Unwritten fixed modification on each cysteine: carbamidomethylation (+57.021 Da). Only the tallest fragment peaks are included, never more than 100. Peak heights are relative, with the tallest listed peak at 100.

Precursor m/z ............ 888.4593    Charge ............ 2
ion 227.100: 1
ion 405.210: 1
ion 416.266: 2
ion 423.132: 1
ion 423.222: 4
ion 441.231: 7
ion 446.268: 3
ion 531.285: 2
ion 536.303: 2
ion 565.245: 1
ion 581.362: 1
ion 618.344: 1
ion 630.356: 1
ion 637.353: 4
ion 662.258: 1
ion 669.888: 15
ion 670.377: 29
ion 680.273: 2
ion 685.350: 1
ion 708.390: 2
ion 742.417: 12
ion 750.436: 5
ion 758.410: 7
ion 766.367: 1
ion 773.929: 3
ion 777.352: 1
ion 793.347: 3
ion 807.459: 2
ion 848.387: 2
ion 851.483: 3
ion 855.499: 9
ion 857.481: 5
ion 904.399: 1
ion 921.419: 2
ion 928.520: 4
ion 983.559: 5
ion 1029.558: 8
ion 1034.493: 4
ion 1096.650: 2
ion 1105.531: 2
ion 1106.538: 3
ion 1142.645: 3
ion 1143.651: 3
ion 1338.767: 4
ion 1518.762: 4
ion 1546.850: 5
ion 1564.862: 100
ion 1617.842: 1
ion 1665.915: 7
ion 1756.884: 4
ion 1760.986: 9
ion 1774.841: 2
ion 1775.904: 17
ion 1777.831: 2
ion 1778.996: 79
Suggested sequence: GTVFCDIQLAPGATLGR - fairly confident
Modified residues: only the fixed ones
Molecular formula: C77H126N22O24S
Calculated mass: 1774.9036 Da
Share of listed intensity explained: 17%
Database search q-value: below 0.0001
Protein: Transporter, hydrophobe/amphiphile efflux-1 (HAE1) family (Amuc_2030, B2UP69)
Observed mass: 1774.904 Da
Labelled peaks: 405.210 = b4; 446.268 = y4; 565.245 = b5; 662.258 = b6-18; 680.273 = b6; 742.417 = y8; 793.347 = b7; 855.499 = y9; 904.399 = b8-17; 921.419 = b8; 983.559 = y10; 1034.493 = b9; 1096.650 = y11; 1105.531 = b10; 1518.762 = y14; 1617.842 = y15; 1775.904 = p

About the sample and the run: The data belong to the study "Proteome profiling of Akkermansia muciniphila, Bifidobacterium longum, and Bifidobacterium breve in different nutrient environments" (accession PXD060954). The sample under study is from Akkermansia muciniphila ATCC BAA-835. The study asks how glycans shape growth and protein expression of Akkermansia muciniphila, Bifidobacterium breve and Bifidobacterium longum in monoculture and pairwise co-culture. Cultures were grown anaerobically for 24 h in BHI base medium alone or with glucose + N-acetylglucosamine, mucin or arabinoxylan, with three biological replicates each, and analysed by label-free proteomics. Recorded for this sample: strain: ATCC BAA-835; treatment: monoculture; medium: BHI base medium; material: cell pellet; time: 24 h. The enzyme used for digestion was trypsin. These spectra were measured on timsTOF Pro.